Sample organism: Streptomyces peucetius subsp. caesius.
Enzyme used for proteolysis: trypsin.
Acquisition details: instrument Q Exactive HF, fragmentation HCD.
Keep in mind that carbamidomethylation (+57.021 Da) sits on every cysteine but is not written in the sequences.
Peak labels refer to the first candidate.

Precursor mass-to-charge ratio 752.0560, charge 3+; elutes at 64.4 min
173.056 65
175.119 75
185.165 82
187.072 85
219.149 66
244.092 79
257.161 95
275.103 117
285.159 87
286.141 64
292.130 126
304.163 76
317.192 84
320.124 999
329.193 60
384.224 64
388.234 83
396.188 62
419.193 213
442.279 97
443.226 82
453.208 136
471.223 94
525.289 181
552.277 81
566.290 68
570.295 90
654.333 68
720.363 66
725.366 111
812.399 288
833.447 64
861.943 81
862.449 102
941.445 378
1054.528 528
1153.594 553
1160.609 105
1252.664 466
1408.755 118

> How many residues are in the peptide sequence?
23 residues in total.

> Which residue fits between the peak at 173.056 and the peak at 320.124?
Difference 147.068, in line with phenylalanine (F) (residue mass 147.068).

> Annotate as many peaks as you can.
m/z 175.119: y1 +R
m/z 317.192: y3 +AA
m/z 388.234: y4 +A
m/z 525.289: y5 +H
m/z 654.333: y6 +E
m/z 725.366: y7 +A
m/z 812.399: y8 +S
m/z 941.445: y9 +E
m/z 471.223: y9++
m/z 1054.528: y10 +L
m/z 1153.594: y11 +V
m/z 1252.664: y12 +V
m/z 1408.755: y14 +GV
m/z 861.943: y18++
m/z 173.056: b2 +DG
m/z 320.124: b3 +F
m/z 419.193: b4 +V
m/z 292.130: a3
m/z 187.072: int(GE)
m/z 244.092: int(GEG)
m/z 862.449: y18++ isotope

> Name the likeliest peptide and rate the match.
#1 DGFVLGEGAGVVVLESAEHAAAR: 0.99

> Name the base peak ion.
m/z 320.124 is labelled b3, which refers to the first 3 residues (DGF), charge 1+.

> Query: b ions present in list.
b2, b3 and b4.

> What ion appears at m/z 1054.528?
m/z 1054.528 corresponds to y10, i.e. the last 10 residues (LESAEHAAAR), charge 1+.